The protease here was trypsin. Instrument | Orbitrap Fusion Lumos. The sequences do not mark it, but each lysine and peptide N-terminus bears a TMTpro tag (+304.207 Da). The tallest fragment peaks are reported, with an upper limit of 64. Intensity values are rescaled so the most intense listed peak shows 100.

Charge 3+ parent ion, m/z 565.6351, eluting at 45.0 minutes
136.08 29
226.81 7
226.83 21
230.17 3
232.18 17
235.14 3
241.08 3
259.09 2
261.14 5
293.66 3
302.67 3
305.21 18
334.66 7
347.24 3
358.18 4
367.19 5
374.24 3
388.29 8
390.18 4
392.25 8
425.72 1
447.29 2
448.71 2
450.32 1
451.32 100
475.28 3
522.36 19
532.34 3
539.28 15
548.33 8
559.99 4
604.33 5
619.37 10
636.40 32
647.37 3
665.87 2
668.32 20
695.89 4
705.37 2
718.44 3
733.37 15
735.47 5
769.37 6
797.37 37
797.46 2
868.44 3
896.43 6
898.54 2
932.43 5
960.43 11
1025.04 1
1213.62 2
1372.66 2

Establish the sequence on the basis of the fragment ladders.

Charge 3+ and m/z 565.6351 put the neutral mass of the precursor at 1693.883 Da.

Start at 19.018 (water plus a proton) and follow the y series from the C-terminus:
y1 451.32: +432.30 = K(+304.21)
y2 522.36: +71.04 = A
y3 636.40: +114.04 = N
y4 735.47: +99.07 = V
y5 898.54: +163.07 = Y
Delta mass, final y ion to intact peptide (MH+): 796.35 = a stretch that the mass alone does not identify

With a proton (1.007) as the starting point, the b ladder from the N-terminus reads:
b1 392.25: +391.24 = S with the terminal +304.21
b2 539.28: +147.03 = M(+15.99)
b3 668.32: +129.04 = E
b4 797.37: +129.05 = E
b5 960.43: +163.06 = Y

The spectrum matches SM(+15.99)EEYVNAK, whose calculated mass is 1693.884 Da.

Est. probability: 99%
Assignments: 451.32 = y1; 522.36 = y2; 636.40 = y3; 735.47 = y4; 898.54 = y5; 392.25 = b1; 539.28 = b2; 668.32 = b3; 797.37 = b4; 960.43 = b5; 619.37 = y3-NH3; 718.44 = y4-NH3; 475.28 = b2-CH4SO; 604.33 = b3-CH4SO; 733.37 = b4-CH4SO; 896.43 = b5-CH4SO; 769.37 = a4; 932.43 = a5; 241.08 = EE-H2O internal; 259.09 = EE internal; 136.08 = immonium Y; 305.21 = whole tag